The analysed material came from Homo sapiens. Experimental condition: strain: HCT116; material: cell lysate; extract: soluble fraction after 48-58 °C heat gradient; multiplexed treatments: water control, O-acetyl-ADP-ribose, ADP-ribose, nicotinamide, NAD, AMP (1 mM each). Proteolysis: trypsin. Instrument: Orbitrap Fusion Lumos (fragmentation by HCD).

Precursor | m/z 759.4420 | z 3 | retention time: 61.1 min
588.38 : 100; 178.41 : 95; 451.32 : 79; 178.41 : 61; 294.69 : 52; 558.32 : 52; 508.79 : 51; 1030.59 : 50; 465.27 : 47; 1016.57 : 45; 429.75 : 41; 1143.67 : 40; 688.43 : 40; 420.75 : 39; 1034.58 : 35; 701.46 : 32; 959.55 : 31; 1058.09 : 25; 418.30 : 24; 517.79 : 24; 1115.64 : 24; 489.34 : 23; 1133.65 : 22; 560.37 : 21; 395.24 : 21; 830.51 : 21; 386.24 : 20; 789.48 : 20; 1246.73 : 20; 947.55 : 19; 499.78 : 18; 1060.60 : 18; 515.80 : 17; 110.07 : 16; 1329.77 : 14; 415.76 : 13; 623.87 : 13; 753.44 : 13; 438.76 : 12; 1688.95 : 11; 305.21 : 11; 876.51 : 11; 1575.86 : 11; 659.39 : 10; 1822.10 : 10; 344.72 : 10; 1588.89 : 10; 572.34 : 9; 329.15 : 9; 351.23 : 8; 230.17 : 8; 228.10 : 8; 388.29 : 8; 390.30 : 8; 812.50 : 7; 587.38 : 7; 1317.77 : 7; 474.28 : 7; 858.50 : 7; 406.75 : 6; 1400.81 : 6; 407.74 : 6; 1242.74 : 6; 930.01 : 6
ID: (+304.21)-IAAQTSASVLAEELHK(+304.21)
Certainty: high, 99%
Modified residues: a TMTpro tag on the N-terminus and a TMTpro tag on K16 | Error: +0.4 ppm | Backbone bonds with an ion: 15 of 15 | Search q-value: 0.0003 | Protein's organism: Homo sapiens
Peak labels: 110.07 imm H, 294.69 y2++, 305.21 tag ion, 351.23 y3++, 390.30 a1+, 406.75 y4-H2O++, 415.76 y4++, 418.30 b1+, 451.32 y1+, 489.34 b2+, 515.80 y6++, 560.37 b3+, 572.34 y7++, 588.38 y2+, 688.43 b4+, 701.46 y3+, 753.44 precursor-H2O+++, 789.48 b5+, 812.50 y4-H2O+, 830.51 y4+, 858.50 b6-H2O+, 876.51 b6+, 930.01 y15++, 947.55 b7+, 959.55 y5+, 1016.57 b8-H2O+, 1030.59 y6+, 1034.58 b8+, 1115.64 b9-H2O+, 1133.65 b9+, 1143.67 y7+, 1242.74 y8+, 1246.73 b10+, 1317.77 b11+, 1329.77 y9+, 1400.81 y10+, 1575.86 b13+, 1588.89 y12+, 1688.95 b14+